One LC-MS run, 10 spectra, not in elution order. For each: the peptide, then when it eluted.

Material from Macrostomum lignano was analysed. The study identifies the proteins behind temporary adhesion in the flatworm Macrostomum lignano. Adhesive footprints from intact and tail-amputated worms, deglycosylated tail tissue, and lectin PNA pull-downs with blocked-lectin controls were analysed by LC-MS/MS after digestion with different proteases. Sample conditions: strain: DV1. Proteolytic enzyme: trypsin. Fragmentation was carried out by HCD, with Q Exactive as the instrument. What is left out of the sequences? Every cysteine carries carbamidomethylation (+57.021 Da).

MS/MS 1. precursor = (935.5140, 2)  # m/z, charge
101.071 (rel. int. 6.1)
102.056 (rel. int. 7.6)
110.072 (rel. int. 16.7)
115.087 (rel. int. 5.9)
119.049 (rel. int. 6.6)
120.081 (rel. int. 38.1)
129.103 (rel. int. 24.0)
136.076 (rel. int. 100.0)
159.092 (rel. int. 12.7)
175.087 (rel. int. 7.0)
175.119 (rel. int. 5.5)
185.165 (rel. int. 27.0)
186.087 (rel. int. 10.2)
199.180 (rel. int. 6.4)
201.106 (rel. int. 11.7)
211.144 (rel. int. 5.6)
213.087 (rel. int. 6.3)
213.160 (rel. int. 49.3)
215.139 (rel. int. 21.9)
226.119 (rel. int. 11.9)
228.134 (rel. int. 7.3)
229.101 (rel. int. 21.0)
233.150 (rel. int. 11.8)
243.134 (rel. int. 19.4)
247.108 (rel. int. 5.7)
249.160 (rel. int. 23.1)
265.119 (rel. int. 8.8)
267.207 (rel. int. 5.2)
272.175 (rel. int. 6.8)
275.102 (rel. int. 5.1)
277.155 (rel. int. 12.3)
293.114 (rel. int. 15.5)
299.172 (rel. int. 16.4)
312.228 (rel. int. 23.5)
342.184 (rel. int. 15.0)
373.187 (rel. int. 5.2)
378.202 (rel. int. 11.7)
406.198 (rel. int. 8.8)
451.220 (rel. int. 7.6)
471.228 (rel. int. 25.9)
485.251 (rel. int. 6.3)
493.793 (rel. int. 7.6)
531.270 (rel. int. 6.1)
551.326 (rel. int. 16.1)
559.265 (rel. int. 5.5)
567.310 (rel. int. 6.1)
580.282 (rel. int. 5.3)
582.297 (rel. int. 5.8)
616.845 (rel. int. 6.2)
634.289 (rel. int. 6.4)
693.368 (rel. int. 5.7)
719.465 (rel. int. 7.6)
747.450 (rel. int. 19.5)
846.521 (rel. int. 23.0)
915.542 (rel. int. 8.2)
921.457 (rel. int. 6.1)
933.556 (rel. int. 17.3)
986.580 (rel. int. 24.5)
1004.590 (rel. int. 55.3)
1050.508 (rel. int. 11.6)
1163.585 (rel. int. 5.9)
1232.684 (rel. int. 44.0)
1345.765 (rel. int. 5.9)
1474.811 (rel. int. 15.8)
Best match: VLVLGAGHVSAPMIEYLT 99%
Labelled peaks: y1-H2O (102.06); H immonium (110.07); Y immonium (136.08); a2 (185.17); internal GAG (186.09); internal PM-CO (201.11); b2 (213.16); y2-H2O (215.14); internal PM (229.10); y2 (233.15); internal IE (243.13); internal YL-CO (249.16); internal EY-CO (265.12); internal EY-H2O (275.10); internal YL (277.16); internal EY (293.11); internal LGAG (299.17); b3 (312.23); internal PMI (342.18); y3-H2O (378.20); internal IEY (406.20); internal PMIE (471.23); b11-H2O++ (493.79); b12++ (551.33); b13++ (616.85); internal PMIEY (634.29); b8 (747.45); b9 (846.52); b10-H2O (915.54); b10 (933.56); b11-H2O (986.58); b11 (1004.59); b13 (1232.68); b14 (1345.77); b15 (1474.81)
RT (min): 55.4

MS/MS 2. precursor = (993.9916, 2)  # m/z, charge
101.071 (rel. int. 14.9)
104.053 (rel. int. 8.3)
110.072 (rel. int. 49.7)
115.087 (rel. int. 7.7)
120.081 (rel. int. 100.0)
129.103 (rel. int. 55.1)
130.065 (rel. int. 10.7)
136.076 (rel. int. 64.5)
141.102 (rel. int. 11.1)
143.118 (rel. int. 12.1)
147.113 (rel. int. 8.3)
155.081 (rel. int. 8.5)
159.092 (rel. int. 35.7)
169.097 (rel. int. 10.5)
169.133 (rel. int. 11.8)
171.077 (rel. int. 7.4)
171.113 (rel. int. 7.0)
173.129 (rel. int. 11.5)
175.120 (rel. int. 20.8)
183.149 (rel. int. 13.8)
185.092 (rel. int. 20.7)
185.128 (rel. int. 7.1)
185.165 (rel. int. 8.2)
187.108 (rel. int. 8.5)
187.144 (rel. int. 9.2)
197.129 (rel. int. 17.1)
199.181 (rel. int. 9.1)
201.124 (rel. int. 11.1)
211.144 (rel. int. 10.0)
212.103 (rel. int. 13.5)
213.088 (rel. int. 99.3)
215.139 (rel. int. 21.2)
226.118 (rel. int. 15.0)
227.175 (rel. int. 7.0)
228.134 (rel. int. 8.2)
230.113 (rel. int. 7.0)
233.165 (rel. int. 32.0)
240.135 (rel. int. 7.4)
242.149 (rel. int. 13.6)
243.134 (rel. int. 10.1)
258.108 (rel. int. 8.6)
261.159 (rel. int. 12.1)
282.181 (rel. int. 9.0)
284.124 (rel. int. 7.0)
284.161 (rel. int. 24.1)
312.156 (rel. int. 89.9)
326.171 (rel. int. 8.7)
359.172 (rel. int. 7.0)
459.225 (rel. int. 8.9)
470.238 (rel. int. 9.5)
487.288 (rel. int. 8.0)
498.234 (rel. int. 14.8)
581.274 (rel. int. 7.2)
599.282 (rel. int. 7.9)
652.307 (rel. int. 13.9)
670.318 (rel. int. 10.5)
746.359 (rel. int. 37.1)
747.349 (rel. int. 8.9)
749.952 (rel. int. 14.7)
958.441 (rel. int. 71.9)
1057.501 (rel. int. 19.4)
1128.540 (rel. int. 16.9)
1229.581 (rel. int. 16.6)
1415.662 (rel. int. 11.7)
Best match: FLPDVWTAVPDAEQWGR 99%
Labelled peaks: Q immonium (101.07); F immonium (120.08); W immonium (159.09); y1 (175.12); a2 (233.17); b2 (261.16); internal PDA (284.12); internal PDV (312.16); internal LPD (326.17); internal WTA (359.17); internal PDVW (498.23); internal PDVWT (599.28); internal PDVWTA (670.32); y6 (746.36); y8 (958.44); y9 (1057.50); y10 (1128.54); y11 (1229.58); y12 (1415.66)
RT (min): 57.7

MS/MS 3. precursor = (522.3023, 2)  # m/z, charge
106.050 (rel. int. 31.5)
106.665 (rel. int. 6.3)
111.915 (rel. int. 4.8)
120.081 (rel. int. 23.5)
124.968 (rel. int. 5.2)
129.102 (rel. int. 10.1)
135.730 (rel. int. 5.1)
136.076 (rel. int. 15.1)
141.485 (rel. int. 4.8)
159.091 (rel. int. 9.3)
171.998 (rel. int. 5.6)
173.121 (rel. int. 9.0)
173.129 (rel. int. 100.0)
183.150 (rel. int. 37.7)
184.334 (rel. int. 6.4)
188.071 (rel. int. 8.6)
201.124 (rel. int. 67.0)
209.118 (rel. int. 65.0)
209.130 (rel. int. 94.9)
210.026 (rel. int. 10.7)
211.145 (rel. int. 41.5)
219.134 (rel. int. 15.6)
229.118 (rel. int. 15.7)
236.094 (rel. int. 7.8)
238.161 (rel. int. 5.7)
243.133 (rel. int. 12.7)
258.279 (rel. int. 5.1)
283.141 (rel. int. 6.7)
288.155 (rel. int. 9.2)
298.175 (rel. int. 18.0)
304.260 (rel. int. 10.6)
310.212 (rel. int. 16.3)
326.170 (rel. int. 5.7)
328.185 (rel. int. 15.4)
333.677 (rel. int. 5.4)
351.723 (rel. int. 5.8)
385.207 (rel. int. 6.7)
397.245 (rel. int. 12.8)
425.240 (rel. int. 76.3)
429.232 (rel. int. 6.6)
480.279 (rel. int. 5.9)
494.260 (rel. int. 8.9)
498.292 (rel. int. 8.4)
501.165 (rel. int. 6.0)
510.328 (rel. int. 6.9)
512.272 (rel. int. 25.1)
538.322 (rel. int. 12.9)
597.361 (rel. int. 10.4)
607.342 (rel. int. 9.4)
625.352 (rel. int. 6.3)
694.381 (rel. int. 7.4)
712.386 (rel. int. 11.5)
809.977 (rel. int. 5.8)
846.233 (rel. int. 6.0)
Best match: SLSPIVDLIS 99%
Labelled peaks: y1 (106.05); a2 (173.13); b2 (201.12); y2 (219.13); b3 (288.16); internal LSP (298.18); internal PIV (310.21); internal IVD (328.19); b4 (385.21); internal SPIV (397.25); internal PIVD (425.24); y4-H2O (429.23); b5-H2O (480.28); b5 (498.29); internal PIVDL (538.32); b6 (597.36); b7-H2O (694.38); b7 (712.39)
RT (min): 57.7

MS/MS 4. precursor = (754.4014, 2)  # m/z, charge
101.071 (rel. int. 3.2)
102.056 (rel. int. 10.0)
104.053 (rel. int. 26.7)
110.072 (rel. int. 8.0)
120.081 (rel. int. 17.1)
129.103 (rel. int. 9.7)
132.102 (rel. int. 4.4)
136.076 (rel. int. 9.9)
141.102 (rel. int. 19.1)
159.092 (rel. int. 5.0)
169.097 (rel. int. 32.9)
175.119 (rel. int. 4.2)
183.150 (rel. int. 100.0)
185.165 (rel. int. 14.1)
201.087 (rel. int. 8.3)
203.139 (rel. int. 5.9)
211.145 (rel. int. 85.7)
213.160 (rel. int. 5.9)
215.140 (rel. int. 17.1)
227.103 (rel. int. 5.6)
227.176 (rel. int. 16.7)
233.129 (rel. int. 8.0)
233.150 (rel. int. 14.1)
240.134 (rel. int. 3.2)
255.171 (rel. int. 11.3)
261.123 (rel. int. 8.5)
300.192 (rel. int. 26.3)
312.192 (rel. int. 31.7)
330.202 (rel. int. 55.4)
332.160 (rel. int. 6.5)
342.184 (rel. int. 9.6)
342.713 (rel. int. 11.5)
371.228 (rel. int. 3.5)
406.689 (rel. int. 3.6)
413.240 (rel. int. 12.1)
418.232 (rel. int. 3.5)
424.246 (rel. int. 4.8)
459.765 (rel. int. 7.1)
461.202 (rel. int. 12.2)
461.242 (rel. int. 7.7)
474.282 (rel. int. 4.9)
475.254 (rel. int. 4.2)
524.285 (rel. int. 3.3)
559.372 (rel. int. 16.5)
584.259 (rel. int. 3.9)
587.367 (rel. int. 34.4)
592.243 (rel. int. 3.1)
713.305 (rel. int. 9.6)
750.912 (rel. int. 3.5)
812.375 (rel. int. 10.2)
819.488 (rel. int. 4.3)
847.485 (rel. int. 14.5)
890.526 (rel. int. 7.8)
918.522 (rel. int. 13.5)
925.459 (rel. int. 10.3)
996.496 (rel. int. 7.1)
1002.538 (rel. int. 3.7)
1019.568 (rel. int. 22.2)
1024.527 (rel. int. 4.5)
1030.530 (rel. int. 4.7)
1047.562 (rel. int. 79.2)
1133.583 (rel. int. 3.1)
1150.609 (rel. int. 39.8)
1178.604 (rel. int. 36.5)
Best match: RFLGLPYAEMPLT 99%
Labelled peaks: y1-H2O (102.06); M immonium (104.05); F immonium (120.08); Y immonium (136.08); internal LP-CO (183.15); internal AE (201.09); internal LP (211.15); y2-H2O (215.14); internal PY-CO (233.13); y2 (233.15); internal PY (261.12); y3-H2O (312.19); y3 (330.20); internal PYA (332.16); internal MPL (342.18); b6++ (342.71); b7++ (424.25); b8++ (459.77); internal PYAE (461.20); y4 (461.24); b4 (474.28); b9++ (524.29); a5 (559.37); b5 (587.37); internal PYAEM (592.24); a7 (819.49); b7 (847.49); a8 (890.53); b8 (918.52); a9 (1019.57); b9-NH3 (1030.53); b9 (1047.56); a10 (1150.61); b10 (1178.60)
RT (min): 53.7

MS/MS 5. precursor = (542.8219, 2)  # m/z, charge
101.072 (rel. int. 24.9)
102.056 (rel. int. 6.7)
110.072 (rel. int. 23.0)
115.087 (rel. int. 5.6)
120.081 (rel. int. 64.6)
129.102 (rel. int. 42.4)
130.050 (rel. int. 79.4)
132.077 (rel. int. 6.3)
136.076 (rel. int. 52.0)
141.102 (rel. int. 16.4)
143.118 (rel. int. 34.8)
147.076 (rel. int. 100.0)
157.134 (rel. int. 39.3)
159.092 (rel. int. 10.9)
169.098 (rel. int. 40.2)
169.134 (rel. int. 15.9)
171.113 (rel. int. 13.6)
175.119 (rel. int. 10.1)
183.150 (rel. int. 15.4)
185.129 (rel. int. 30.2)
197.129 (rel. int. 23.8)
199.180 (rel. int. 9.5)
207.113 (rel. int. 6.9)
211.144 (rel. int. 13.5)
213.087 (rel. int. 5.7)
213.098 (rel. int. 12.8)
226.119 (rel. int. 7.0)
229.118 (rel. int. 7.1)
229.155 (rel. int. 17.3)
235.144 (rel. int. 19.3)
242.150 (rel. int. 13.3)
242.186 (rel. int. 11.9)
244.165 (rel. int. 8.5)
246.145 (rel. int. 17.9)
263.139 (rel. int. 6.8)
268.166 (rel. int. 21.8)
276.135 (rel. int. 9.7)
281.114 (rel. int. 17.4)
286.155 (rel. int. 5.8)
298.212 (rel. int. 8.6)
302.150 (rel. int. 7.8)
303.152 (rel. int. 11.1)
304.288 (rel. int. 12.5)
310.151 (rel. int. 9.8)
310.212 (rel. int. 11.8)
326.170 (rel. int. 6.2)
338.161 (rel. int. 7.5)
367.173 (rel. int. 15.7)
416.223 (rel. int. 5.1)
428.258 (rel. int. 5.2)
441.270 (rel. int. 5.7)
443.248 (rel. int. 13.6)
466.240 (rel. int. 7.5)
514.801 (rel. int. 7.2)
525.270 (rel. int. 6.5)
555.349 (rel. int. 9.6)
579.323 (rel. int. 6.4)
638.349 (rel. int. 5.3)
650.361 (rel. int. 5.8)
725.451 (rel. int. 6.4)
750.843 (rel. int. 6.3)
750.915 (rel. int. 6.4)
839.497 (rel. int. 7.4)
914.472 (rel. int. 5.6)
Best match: ALLKEIGNVQ 99%
Labelled peaks: Q immonium (101.07); E immonium (102.06); y1-NH3 (130.05); y1 (147.08); a2 (157.13); b2 (185.13); y2-NH3 (229.12); y2 (246.15); b3 (298.21); b5 (555.35); b7 (725.45); b8 (839.50)
RT (min): 33.2

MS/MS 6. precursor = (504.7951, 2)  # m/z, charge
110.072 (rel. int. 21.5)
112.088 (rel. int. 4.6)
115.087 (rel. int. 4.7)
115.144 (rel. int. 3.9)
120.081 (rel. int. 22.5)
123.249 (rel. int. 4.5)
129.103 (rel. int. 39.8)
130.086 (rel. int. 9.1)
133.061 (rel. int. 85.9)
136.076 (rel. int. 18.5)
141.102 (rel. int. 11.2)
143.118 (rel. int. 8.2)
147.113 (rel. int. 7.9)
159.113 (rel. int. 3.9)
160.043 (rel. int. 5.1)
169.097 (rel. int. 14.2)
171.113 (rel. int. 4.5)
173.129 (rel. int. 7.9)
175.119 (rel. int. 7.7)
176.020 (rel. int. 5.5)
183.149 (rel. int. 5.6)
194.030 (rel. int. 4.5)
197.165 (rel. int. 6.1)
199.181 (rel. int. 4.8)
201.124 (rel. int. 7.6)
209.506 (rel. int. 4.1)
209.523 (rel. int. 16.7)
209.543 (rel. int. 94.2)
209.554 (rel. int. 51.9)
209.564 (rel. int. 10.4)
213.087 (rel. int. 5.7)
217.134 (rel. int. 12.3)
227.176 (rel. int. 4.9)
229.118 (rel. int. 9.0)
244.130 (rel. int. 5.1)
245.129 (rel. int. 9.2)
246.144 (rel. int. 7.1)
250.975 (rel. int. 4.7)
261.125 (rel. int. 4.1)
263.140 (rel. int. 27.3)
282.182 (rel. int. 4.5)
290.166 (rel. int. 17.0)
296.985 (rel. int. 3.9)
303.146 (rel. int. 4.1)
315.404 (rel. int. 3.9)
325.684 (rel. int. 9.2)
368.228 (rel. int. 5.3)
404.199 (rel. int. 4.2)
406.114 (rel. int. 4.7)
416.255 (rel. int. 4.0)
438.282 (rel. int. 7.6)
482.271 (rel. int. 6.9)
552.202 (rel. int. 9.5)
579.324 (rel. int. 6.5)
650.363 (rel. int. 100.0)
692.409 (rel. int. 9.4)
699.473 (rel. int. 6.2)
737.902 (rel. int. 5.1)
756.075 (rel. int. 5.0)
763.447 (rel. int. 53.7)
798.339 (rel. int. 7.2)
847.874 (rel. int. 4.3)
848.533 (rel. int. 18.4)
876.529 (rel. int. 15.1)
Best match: APIRPDILN 99%
Labelled peaks: R-NH3 immonium (112.09); y1 (133.06); a2 (141.10); b2 (169.10); y2-NH3 (229.12); y2 (246.14); b3 (282.18); b6++ (325.68); b4 (438.28); internal IRPD (482.27); internal PIRPD (579.32); b6 (650.36); internal PIRPDI (692.41); b7 (763.45); a8 (848.53); b8 (876.53)
RT (min): 32.0

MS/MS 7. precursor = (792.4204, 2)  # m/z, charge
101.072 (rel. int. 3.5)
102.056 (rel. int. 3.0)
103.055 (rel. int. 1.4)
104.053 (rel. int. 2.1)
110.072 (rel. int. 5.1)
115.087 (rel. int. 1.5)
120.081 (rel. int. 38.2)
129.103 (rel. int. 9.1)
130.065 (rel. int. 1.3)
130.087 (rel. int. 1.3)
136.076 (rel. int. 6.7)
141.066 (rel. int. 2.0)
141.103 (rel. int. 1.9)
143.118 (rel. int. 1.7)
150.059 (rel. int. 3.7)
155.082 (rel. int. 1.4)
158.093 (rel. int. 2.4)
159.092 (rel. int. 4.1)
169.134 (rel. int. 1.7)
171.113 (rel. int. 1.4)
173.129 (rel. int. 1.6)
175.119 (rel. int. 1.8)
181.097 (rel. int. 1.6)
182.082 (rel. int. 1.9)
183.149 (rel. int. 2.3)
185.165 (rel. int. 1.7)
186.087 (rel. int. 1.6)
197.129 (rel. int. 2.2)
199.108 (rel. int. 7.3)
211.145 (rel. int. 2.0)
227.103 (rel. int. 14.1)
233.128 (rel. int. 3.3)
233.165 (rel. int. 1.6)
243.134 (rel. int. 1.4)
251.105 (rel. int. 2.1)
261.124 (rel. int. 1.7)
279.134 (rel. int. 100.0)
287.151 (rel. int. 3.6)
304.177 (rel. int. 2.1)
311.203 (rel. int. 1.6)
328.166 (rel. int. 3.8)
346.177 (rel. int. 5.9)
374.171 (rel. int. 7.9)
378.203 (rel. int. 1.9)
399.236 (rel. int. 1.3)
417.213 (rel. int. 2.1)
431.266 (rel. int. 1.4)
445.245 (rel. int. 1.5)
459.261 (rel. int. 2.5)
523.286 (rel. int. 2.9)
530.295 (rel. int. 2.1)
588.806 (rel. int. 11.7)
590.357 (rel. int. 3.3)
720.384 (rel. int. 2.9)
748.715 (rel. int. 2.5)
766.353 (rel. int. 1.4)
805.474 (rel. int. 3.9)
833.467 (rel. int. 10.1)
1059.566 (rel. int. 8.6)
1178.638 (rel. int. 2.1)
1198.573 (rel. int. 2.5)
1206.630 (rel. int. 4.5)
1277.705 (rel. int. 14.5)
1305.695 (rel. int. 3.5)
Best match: FRPATFLPEFVPY 90%
Labelled peaks: E immonium (102.06); F immonium (120.08); Y immonium (136.08); internal VP-CO (169.13); y1 (182.08); internal LP-CO (183.15); internal VP (197.13); internal PE-CO (199.11); internal LP (211.15); internal PE (227.10); y2-H2O (261.12); y2 (279.13); b2-NH3 (287.15); b2 (304.18); internal PEF (374.17); y3 (378.20); internal PATF (417.21); internal TFLP (459.26); internal PATFL (530.30); b6 (720.38); a7 (805.47); b7 (833.47); b9 (1059.57); a10 (1178.64); b10 (1206.63); a11 (1277.71); b11 (1305.70)
RT (min): 58.7

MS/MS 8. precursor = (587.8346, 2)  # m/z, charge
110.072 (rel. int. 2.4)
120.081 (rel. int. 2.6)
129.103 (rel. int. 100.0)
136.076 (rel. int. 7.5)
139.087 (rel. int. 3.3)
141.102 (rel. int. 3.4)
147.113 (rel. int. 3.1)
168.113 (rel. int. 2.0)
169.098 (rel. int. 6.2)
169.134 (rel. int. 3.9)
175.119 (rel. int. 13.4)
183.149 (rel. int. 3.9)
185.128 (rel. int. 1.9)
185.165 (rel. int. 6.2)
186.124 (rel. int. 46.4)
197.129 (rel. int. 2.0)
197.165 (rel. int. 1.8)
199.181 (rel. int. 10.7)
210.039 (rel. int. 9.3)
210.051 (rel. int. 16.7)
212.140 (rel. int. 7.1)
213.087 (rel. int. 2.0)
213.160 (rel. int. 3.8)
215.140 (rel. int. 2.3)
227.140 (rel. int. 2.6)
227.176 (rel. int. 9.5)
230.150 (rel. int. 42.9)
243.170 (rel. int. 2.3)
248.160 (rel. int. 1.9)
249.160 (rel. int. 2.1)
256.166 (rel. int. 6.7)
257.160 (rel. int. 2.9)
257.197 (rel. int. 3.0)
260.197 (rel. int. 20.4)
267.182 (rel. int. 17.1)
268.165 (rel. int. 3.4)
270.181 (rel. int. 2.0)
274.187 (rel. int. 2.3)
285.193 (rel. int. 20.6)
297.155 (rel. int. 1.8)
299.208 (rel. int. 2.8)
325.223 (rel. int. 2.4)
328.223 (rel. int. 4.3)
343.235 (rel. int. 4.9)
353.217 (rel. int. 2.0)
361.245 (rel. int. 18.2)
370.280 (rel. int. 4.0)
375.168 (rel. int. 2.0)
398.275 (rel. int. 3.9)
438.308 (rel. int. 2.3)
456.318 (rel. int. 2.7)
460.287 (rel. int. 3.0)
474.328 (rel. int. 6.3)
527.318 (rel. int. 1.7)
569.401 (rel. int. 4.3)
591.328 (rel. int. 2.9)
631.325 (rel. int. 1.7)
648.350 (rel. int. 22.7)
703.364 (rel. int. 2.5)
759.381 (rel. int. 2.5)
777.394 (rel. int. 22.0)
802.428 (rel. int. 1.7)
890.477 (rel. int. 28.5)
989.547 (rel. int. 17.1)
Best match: GKVLEGMSVVR 99%
Labelled peaks: b2-H2O (168.11); b2-NH3 (169.10); y1 (175.12); b2 (186.12); y2-NH3 (257.16); a3 (257.20); b3-H2O (267.18); b3-NH3 (268.17); y2 (274.19); b3 (285.19); a4 (370.28); internal GMSV (375.17); b4 (398.28); y4 (460.29); b5 (527.32); y5 (591.33); y6-NH3 (631.33); y6 (648.35); y7-H2O (759.38); y7 (777.39); y8 (890.48); y9 (989.55)
RT (min): 27.9

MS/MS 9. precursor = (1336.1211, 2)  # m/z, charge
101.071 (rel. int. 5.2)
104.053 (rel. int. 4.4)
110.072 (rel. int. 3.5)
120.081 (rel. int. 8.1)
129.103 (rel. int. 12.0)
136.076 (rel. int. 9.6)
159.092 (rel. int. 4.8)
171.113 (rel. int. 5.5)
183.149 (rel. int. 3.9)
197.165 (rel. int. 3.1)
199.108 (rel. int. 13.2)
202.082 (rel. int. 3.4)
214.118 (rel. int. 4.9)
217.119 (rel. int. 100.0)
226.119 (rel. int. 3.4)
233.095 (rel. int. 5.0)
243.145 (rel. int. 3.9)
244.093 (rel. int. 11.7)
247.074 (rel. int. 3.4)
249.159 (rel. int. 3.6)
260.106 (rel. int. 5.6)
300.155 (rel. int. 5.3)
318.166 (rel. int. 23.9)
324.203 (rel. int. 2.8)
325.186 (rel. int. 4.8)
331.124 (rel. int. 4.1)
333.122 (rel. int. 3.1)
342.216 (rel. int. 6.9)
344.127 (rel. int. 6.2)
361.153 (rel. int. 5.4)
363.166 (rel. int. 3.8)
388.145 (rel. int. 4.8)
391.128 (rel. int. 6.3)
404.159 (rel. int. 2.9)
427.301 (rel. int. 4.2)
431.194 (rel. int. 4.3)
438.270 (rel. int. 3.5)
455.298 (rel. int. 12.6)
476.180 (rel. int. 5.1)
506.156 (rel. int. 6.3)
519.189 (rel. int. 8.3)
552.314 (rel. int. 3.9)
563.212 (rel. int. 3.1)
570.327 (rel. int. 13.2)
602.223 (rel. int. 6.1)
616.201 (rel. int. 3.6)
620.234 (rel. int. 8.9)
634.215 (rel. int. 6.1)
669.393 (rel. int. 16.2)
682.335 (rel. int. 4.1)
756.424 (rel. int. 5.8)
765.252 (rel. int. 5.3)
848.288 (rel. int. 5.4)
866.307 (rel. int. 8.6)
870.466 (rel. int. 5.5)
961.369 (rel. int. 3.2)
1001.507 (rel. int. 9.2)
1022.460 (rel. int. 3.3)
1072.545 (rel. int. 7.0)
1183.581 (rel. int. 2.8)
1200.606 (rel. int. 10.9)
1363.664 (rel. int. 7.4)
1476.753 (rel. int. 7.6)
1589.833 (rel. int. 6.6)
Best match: KNVIDVSNMAQYLIDMGSDQMTPT 99%
Labelled peaks: Q immonium (101.07); M immonium (104.05); Y immonium (136.08); y2-H2O (199.11); internal SN (202.08); internal NV (214.12); y2 (217.12); b2-NH3 (226.12); internal MT (233.10); b2 (243.15); internal DQ (244.09); internal DM (247.07); internal QM (260.11); y3-H2O (300.16); y3 (318.17); b3-H2O (324.20); b3-NH3 (325.19); internal SDQ (331.12); internal SNM (333.12); b3 (342.22); internal QMT (361.15); internal AQY (363.17); internal GSDQ (388.15); internal DMGS (391.13); internal SNMA (404.16); a4 (427.30); y4-H2O (431.19); b4-NH3 (438.27); b4 (455.30); internal DQMT (476.18); b5-H2O (552.31); b5 (570.33); b6 (669.39); b12++ (682.34); b7 (756.42); b8 (870.47); b9 (1001.51); b10 (1072.55); b11-NH3 (1183.58); b11 (1200.61); b12 (1363.66); b13 (1476.75); b14 (1589.83)
RT (min): 63.8

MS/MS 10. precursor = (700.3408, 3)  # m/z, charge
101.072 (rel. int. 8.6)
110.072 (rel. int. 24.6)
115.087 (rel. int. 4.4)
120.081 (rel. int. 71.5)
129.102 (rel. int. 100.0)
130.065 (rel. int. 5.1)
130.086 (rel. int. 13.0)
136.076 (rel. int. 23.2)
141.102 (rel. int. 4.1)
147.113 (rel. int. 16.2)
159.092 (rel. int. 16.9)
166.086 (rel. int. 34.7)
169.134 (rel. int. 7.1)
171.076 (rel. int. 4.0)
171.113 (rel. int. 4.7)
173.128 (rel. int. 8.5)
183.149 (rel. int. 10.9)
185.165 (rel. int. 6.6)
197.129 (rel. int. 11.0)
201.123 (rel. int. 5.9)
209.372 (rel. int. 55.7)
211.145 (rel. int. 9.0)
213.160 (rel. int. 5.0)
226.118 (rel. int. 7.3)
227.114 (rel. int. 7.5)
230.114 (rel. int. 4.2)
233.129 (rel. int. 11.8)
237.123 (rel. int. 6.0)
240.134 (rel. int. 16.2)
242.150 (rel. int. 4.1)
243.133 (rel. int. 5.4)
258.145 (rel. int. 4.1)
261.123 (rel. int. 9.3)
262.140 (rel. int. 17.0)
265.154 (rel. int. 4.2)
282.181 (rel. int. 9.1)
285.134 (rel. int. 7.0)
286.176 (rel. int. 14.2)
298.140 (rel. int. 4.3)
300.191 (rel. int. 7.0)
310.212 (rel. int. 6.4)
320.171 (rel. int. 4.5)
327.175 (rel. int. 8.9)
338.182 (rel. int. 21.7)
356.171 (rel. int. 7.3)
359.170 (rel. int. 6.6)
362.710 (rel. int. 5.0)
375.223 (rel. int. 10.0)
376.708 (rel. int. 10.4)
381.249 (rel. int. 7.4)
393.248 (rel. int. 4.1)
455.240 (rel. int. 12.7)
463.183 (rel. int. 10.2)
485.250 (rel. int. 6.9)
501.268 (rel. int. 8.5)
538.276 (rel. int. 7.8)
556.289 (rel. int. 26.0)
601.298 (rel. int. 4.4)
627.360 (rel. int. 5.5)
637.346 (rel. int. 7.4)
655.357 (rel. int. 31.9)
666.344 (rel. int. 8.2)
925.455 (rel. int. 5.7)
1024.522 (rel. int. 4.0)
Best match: TVHFAVPYSDSTQGSEKVF 99%
Labelled peaks: Q immonium (101.07); H immonium (110.07); F immonium (120.08); Y immonium (136.08); y1 (166.09); a2 (173.13); y3++ (197.13); b2 (201.12); y2 (265.15); b3-H2O (320.17); b3 (338.18); internal HFA (356.17); b7++ (376.71); y3 (393.25); internal VHFA (455.24); internal PYSD (463.18); b4 (485.25); b5-H2O (538.28); b5 (556.29); a6 (627.36); b6-H2O (637.35); b6 (655.36); y6 (666.34)
RT (min): 40.7